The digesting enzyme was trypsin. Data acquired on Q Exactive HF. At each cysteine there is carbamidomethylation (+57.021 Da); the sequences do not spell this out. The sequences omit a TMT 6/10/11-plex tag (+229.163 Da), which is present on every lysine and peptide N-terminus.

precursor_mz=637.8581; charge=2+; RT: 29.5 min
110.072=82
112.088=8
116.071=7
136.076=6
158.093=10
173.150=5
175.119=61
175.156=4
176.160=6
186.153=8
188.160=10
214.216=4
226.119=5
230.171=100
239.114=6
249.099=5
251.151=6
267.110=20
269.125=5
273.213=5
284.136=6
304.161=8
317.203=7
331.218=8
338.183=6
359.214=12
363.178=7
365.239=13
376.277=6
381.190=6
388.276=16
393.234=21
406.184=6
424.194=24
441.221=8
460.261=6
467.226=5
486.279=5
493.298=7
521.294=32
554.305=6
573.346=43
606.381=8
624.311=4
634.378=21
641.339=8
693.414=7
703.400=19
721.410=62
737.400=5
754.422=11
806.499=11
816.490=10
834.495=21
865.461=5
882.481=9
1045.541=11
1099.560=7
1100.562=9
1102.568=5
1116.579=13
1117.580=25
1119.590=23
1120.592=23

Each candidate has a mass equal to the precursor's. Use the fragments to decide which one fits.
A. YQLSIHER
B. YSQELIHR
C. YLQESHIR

Choice A, YQLSIHER. Tally of matched b and y ions: 13 for A, 3 for B and 5 for C.

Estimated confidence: 99%
What each peak is: 230.171 (whole tag) | 110.072 (imm(H)) | 721.410 (b4) | 175.119 (y1) | 521.294 (b2) | 424.194 (y3-NH3) | 834.495 (b5) | 634.378 (b3) | 393.234 (b1) | 267.110 (int. HE) | 703.400 (b4-H2O) | 365.239 (a1) | 806.499 (a5) | 754.422 (y6) | 158.093 (y1-NH3) | 816.490 (b5-H2O) | 882.481 (y7) | 641.339 (y5) | 606.381 (a3) | 304.161 (y2) | 112.088 (imm(R-NH3)) | 441.221 (y3) | 693.414 (a4) | 493.298 (a2) | 338.183 (int. SIH) | 136.076 (imm(Y)) | 239.114 (int. HE-CO) | 251.151 (int. IH) | 554.305 (y4) | 486.279 (b6^2) | 249.099 (int. HE-H2O) | 467.226 (int. SIHE) | 865.461 (y7-NH3) | 737.400 (y6-NH3) | 624.311 (y5-NH3)